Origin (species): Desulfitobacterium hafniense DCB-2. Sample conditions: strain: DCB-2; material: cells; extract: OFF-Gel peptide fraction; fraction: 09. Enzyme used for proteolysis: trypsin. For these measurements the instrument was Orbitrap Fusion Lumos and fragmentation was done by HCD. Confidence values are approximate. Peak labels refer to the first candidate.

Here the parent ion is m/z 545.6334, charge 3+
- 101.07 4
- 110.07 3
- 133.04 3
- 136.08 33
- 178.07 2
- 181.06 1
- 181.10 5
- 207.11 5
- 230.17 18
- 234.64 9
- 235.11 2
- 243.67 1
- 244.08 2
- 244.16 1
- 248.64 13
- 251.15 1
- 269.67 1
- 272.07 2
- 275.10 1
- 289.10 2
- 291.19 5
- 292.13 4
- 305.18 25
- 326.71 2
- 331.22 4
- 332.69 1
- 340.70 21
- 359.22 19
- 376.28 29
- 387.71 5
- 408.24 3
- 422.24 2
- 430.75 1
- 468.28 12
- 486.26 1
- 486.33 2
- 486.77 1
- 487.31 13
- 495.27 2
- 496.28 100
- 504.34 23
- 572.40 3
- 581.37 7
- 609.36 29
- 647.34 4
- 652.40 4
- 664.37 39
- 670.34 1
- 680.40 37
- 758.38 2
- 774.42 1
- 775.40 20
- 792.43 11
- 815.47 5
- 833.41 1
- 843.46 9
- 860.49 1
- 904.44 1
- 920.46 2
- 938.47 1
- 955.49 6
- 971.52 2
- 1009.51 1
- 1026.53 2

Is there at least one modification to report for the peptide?
Yes; a TMT 6/10/11-plex tag on the N-terminus, carbamidomethylation on C7 and a TMT 6/10/11-plex tag on K9.

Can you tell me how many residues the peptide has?
Residue count: 9.

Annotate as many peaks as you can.
376.28: y1 +K(+229.16); 504.34: y2 +Q; 664.37: y3 +C(+57.02); 332.69: y3++; 792.43: y4 +Q; 955.49: y5 +Y; 1026.53: y6 +A; 359.22: b1 +(+229.16)-E; 496.28: b2 +H; 248.64: b2++; 609.36: b3 +L; 305.18: b3++; 680.40: b4 +A; 340.70: b4++; 843.46: b5 +Y; 422.24: b5++; 971.52: b6 +Q; 486.26: b6++; 486.33: y2-H2O; 487.31: y2-NH3; 244.16: y2-NH3++; 647.34: y3-NH3; 774.42: y4-H2O; 775.40: y4-NH3; 938.47: y5-NH3; 1009.51: y6-NH3; 331.22: a1; 468.28: a2; 581.37: a3; 652.40: a4; 815.47: a5; 207.11: AY-CO internal; 235.11: AY internal; 251.15: HL internal; 289.10: QC(+57.02) internal; 292.13: YQ internal; 101.07: imm. Q; 110.07: imm. H; 133.04: imm. C(cam); 136.08: imm. Y; 230.17: tag ion; 486.77: b6++ isotope

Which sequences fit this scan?
(+229.16)-EHLAYQC(+57.02)QK(+229.16) (prob. 99%)
Likely also present: (+229.16)-HTDSYAC(+57.02)PVK(+229.16), 3+, precursor 545.96. Ions: 572.40: y3; 670.34: b4; 833.41: b5; 904.44: b6